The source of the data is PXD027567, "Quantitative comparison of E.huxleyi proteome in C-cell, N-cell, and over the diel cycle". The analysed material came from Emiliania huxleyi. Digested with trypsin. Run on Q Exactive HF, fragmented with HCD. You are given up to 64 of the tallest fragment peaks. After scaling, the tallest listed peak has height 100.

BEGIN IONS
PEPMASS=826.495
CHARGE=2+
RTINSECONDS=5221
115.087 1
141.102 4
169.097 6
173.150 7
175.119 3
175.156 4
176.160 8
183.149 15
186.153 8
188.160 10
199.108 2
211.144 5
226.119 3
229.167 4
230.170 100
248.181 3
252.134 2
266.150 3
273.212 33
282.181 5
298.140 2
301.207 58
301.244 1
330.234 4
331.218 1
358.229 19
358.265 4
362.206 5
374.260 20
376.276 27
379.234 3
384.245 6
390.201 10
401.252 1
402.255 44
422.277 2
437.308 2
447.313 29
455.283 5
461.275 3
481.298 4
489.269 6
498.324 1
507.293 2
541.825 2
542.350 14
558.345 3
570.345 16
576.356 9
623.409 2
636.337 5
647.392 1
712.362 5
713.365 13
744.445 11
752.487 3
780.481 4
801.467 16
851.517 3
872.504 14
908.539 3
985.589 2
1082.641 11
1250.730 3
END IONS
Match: [+229.1629]-ATPAPIAGPAEAK[+229.1629]
Reliability: high, 99%
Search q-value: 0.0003; From protein: Uncharacterized protein (EMIHUDRAFT_440893, R1FQN2); Residues: 670-682; Measured neutral mass: 1650.975 Da; Order taken from the database: P3-A4
Explained peaks:
internal PA-CO	141.102
internal PA	169.097
internal PI-CO	183.149
internal TP	199.108
internal PI	211.144
internal AGP	226.119
intact tag	230.170
internal PAP	266.150
a1	273.212
internal API	282.181
internal PAE	298.140
b1	301.207
y1-H2O	358.265
a2	374.260
y1	376.276
internal PAPI	379.234
b2-H2O	384.245
b2	402.255
y2	447.313
b3-H2O	481.298
internal PAPIAG	507.293
y9++	541.825
a4	542.350
y3-H2O	558.345
b4	570.345
y3	576.356
y4	647.392
y5	744.445
a6	752.487
b6	780.481
y6	801.467
b7	851.517
y7	872.504
b8	908.539
y8	985.589
y9	1082.641
y11	1250.730